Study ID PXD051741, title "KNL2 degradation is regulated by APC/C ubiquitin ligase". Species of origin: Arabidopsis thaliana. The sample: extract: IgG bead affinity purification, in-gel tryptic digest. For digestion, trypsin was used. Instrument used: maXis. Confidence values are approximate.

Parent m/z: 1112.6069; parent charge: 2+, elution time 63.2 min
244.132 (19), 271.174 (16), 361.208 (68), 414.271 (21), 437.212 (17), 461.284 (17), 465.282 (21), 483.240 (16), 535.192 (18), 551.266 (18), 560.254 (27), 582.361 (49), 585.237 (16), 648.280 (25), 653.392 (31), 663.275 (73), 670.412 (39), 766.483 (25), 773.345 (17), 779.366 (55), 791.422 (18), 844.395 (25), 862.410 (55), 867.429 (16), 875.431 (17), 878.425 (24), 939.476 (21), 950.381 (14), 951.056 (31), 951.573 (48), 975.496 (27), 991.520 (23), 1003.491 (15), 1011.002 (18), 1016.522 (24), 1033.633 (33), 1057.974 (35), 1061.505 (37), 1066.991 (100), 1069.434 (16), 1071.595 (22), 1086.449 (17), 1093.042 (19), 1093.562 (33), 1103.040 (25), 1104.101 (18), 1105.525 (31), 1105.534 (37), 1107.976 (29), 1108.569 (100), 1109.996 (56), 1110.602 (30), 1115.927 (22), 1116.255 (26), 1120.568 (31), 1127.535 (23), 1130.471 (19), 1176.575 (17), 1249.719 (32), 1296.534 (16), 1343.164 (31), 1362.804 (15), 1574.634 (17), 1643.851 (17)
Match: YC[+57.0215]PNLTIIDTPGLIAPAPGLK
Certainty: 99%
Matched intensity: 22%
Backbone bonds with an ion: 10 of 20
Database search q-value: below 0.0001
Observed mass: 2223.199 Da
Labelled peaks:
- b7, 862.410
- y6, 582.361
- y11, 1033.633
- y13, 1249.719
- y19++, 951.056
- y7, 653.392
- b8, 975.496
- y8, 766.483
- b7-H2O, 844.395
- b5, 648.280
- y4, 414.271
- prec-NH3++, 1104.101
- b4, 535.192
- y14, 1362.804